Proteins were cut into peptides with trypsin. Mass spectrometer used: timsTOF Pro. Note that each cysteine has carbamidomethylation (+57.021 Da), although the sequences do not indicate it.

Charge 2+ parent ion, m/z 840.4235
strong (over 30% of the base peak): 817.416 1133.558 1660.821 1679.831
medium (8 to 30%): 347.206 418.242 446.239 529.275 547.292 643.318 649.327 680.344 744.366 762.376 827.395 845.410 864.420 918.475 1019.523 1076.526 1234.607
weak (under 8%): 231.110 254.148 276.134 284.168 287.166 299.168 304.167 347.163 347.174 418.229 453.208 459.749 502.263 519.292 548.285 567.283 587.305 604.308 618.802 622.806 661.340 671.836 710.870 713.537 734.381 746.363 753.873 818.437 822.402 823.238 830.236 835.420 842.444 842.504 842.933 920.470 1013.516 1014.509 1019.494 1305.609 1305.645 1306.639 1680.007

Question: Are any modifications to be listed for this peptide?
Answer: No, none to report.

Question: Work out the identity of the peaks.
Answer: 453.208 -> y3+ +YDR; 649.327 -> y5+ +PV; 817.416 -> y7+ +PA; 918.475 -> y8+ +T; 1019.523 -> y9+ +T; 1076.526 -> y10+ +G; 1133.558 -> y11+ +G; 567.283 -> y11++; 1234.607 -> y12+ +T; 1305.645 -> y13+ +A; 304.167 -> b3+ +VGF; 446.239 -> b5+ +AA; 547.292 -> b6+ +T; 604.308 -> b7+ +G; 661.340 -> b8+ +G; 762.376 -> b9+ +T; 680.344 -> y14-NH3++; 753.873 -> y15-NH3++; 529.275 -> b6-H2O+; 643.318 -> b8-H2O+; 744.366 -> b9-H2O+; 845.410 -> b10-H2O+; 1013.516 -> b12-H2O+; 418.242 -> a5+; 519.292 -> a6+; 734.381 -> a9+; 1679.831 -> parent+; 276.134 -> internal GFA; 347.174 -> internal GFAA; 1306.639 -> y13+ 13C

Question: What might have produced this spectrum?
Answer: VGFAATGGTTPAPVYDR - 0.99

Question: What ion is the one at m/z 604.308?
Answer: It is b7+ at m/z 604.308: the first 7 residues (VGFAATG), charge 1+.

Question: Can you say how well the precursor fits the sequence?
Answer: Calculated m/z 840.4230 implies an error of +0.6 ppm.

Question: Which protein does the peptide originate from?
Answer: 6-phosphogluconolactonase (pgl, Q9A6N1), residues 39 to 55.

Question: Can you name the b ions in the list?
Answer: b3, b5, b6, b7, b8 and b9.